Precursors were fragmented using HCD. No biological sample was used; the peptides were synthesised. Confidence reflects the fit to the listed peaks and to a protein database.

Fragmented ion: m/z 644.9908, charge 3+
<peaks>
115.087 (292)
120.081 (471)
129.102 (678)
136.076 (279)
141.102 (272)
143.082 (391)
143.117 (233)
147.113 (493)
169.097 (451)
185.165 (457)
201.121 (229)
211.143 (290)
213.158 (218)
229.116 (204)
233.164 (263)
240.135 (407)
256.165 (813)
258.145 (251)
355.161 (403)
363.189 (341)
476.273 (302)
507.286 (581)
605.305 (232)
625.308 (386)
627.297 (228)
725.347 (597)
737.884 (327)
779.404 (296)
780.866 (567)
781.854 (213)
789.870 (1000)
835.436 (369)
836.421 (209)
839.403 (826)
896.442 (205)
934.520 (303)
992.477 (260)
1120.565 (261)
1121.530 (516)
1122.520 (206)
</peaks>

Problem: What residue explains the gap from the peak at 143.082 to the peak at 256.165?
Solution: The gap comes to 113.083. The residue that fits is leucine or isoleucine (L/I), residue mass 113.084.

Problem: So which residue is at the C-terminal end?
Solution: K, lysine.

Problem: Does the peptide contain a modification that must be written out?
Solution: Modified: yes (carbamidomethylation on C10).

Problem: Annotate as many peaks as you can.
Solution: 115.09: a2, 129.10: y1-H2O, 143.08: b2, 147.11: y1, 185.17: LV-CO internal, 201.12: LS internal, 213.16: LV internal, 229.12: VE internal, 256.17: b3, 258.15: y2-H2O, 363.19: y3, 476.27: y4, 625.31: y10 2+, 725.35: y12 2+, 780.87: y13-H2O 2+, 789.87: y13 2+, 839.40: y14 2+, 992.48: y8

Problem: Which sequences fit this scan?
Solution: AALVEAEKEC[Carbamidomethyl]NLELSEK
Confidence: 0.99
Other possibilities: -

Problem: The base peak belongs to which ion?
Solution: m/z 789.870 is due to y13 2+, that is, the last 13 residues (EAEKECNLELSEK), charge 2+.